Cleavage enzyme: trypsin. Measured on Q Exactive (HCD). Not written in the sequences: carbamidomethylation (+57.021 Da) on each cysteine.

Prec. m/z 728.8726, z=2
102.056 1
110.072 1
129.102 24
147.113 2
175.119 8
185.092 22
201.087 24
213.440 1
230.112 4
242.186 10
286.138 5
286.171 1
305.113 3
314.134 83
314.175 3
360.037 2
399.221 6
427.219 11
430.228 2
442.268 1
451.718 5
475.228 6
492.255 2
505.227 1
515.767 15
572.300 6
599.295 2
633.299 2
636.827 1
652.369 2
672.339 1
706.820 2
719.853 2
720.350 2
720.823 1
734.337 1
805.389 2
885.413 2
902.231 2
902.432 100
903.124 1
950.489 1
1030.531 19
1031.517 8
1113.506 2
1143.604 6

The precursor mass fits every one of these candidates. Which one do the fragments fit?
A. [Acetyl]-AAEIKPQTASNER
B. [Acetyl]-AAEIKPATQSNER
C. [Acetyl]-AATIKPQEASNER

Best fit: B
b and y ion matches: 15 for A, 17 for B and 7 for C.

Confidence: 0.99
Fragment matches: y_8 (902.432), b_3 (314.134), int AE (201.087), b_2 (185.092), y_9 (1030.531), y_9 2+ (515.767), b_4 (427.219), int IK (242.186), y_1 (175.119), a_4 (399.221), y_10 2+ (572.300), y_10 (1143.604), a_3 (286.138), y_8 2+ (451.718), int TQ (230.112), precursor-NH3 2+ (720.350), y_8-NH3 (885.413), b_6 (652.369), y_7 (805.389), y_5 (633.299), y_12 2+ (672.339), y_11 2+ (636.827), y_6 (734.337), Imm-E (102.056), y_4 (505.227), int AEIK (442.268)